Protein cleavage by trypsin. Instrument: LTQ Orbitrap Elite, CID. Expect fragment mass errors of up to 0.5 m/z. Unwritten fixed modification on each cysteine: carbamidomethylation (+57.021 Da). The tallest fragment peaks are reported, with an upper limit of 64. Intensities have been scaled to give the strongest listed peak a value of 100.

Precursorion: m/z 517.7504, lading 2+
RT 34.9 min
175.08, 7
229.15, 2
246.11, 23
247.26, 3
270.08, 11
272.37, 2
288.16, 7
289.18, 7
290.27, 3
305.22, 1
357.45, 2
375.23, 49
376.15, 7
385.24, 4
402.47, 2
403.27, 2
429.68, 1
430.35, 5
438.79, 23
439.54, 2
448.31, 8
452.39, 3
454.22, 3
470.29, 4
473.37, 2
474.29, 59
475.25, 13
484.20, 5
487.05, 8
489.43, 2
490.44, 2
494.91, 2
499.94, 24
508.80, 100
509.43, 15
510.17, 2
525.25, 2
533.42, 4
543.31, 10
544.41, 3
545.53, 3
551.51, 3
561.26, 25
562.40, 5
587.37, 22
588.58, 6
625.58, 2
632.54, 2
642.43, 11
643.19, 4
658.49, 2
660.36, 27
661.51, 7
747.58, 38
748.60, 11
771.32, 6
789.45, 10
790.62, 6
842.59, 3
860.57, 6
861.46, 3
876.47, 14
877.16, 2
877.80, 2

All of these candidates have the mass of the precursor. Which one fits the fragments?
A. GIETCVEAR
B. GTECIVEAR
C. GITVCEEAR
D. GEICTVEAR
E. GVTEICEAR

Selected: B, GTECIVEAR.

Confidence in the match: 99%
Matched peaks: 175.08: y1, 246.11: y2, 375.23: y3, 474.29: y4, 587.37: y5, 747.58: y6, 876.47: y7, 438.79: y7++, 489.43: y8++, 288.16: b3, 448.31: b4, 561.26: b5, 660.36: b6, 789.45: b7, 270.08: b3-H2O, 543.31: b5-H2O, 642.43: b6-H2O, 771.32: b7-H2O, 508.80: prec-H2O++, 376.15: y3 isotope, 475.25: y4 isotope, 544.41: b5-H2O isotope, 562.40: b5 isotope, 661.51: b6 isotope, 748.60: y6 isotope, 790.62: b7 isotope